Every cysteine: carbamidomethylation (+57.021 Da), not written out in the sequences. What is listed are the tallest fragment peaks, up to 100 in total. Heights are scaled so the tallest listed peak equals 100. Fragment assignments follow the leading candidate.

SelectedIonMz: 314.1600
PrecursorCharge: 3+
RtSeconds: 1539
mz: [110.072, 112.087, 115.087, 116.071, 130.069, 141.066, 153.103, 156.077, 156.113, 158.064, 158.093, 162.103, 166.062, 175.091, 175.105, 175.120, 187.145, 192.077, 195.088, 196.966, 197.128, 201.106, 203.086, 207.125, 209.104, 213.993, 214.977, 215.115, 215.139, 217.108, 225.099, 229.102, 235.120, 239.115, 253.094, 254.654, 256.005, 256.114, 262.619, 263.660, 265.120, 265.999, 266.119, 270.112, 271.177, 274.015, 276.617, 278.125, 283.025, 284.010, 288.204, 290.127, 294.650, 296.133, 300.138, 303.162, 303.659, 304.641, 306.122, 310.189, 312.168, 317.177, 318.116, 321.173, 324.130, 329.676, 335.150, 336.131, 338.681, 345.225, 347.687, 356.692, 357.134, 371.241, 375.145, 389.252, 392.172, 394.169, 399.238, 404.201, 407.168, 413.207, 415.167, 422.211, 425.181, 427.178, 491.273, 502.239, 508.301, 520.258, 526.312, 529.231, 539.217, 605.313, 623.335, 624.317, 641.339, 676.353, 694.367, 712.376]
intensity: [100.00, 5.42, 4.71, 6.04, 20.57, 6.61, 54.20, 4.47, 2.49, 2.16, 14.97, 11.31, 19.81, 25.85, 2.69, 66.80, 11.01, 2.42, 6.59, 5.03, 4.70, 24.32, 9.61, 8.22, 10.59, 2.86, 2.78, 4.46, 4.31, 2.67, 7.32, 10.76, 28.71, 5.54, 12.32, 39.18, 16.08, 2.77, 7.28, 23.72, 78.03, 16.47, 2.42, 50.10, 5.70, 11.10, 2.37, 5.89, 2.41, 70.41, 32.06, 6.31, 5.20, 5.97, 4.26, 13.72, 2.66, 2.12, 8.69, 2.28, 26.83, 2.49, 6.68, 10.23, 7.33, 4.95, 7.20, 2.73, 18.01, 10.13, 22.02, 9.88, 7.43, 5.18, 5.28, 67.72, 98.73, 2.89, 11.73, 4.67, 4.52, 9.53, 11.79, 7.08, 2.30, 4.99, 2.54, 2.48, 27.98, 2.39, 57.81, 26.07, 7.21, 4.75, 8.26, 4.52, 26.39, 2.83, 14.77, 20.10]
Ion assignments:
- 175.120: y1
- 288.204: y2
- 389.252: y3
- 526.312: y4
- 263.660: y4++
- 641.339: y5
- 321.173: y5++
- 712.376: y6
- 356.692: y6++
- 422.211: y7++
- 229.102: b2
- 300.138: b3
- 415.167: b4
- 276.617: b5++
- 158.093: y1-NH3
- 271.177: y2-NH3
- 371.241: y3-H2O
- 508.301: y4-H2O
- 254.654: y4-H2O++
- 624.317: y5-NH3
- 312.168: y5-H2O++
- 694.367: y6-H2O
- 347.687: y6-H2O++
- 413.207: y7-H2O++
- 201.106: a2
- 175.091: int(MA-CO)
- 187.145: int(TL-CO)
- 197.128: int(TL-H2O)
- 203.086: int(MA)
- 215.139: int(TL)
- 225.099: int(DH-CO)
- 239.115: int(HT)
- 253.094: int(DH)
- 324.130: int(ADH)
- 425.181: int(ADHT)
- 110.072: imm H
- 112.087: imm R-NH3
Possible identities:
1) PMADHTLR (very high)
Error: -1.6 ppm; Intensity explained: 49%; Backbone bonds with an ion: 7 of 7; From protein: tRNA (guanine-N(7)-)-methyltransferase (METTL1, Q9UBP6); Species: Homo sapiens; Precursor neutral mass: 939.458 Da; Order not shown by the fragments: none

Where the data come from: Taxon: Homo sapiens. Fragmentation = HCD.